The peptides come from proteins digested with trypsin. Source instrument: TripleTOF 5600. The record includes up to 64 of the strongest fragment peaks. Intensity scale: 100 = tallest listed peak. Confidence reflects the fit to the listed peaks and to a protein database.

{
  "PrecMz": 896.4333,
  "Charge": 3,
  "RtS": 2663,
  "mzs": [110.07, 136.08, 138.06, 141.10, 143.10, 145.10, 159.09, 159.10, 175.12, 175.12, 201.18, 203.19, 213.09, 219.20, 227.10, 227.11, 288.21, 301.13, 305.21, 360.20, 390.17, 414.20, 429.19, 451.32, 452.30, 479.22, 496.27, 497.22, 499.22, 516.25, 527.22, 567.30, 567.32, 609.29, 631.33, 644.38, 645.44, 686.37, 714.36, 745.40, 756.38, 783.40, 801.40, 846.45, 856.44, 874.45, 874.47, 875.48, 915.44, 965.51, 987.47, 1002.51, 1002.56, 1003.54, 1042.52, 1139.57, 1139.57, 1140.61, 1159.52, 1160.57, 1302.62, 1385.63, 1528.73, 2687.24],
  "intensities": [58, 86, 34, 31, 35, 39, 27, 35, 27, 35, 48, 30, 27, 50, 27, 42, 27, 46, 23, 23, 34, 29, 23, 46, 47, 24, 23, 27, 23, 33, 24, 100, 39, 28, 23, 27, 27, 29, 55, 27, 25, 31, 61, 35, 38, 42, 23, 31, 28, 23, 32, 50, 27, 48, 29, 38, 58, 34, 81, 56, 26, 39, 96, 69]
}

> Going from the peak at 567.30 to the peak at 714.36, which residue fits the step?
The match is phenylalanine (F): gap 147.06, residue mass 147.07.

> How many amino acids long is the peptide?
19 residues.

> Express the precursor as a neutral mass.
2686.278 Da, the result of (m/z minus 1.00728) times 3.

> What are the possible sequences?
(itraq8)-FDFSWGDPEYHQETLENLR
Match confidence: 99%
Next best: nothing close

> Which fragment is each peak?
H immonium (110.07), Y immonium (136.08), W immonium (159.09), y1 (175.12), cleaved tag (305.21), internal YHQ (429.19), internal PEYH (527.22), b2 (567.30), y5 (644.38), a3 (686.37), b3 (714.36), y6 (745.40), b4-H2O (783.40), b4 (801.40), y7-H2O (856.44), y7 (874.47), b5 (987.47), y8 (1002.51), y9 (1139.57), b7 (1159.52), y10 (1302.62), b9 (1385.63), y12 (1528.73), p (2687.24)